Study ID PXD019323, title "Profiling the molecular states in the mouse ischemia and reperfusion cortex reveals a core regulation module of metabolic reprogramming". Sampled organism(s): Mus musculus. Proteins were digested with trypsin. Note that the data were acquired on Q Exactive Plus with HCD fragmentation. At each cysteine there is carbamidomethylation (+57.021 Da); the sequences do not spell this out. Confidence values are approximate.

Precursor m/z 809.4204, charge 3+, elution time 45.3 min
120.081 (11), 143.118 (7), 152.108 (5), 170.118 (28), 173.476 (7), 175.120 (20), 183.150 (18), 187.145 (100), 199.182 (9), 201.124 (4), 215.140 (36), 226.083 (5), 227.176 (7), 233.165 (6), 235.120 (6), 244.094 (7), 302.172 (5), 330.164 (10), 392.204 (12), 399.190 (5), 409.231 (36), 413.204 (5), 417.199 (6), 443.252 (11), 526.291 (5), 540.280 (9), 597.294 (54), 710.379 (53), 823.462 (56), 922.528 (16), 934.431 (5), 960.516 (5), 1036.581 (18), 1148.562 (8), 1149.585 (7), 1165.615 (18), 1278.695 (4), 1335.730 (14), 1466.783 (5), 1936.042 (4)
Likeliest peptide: TIIDK(+86.04)SSEMGIENVILGMPHR, 85%
PTMs: hydroxyisobutyrylation on K5
Elemental formula: C104H176N28O34S2
Precursor error: +2.0 ppm
Explained intensity: 82%
Taxon: Mus musculus
Precursor neutral mass: 2425.239 Da
Annotation: 175.12 = y1; 409.23 = y3; 540.28 = y4; 597.29 = y5; 710.38 = y6; 823.46 = y7; 922.53 = y8; 1036.58 = y9; 1165.62 = y10; 1278.70 = y11; 1335.73 = y12; 1466.78 = y13; 215.14 = b2; 443.25 = b4; 1148.56 = b10; 392.20 = y3-NH3; 187.15 = a2; 199.18 = int II-CO; 226.08 = int EN-H2O; 227.18 = int II; 235.12 = int PH; 244.09 = int EN; 302.17 = int K(+86.04)S; 330.16 = int DK(+86.04); 399.19 = int DK(+86.04)S-H2O; 417.20 = int DK(+86.04)S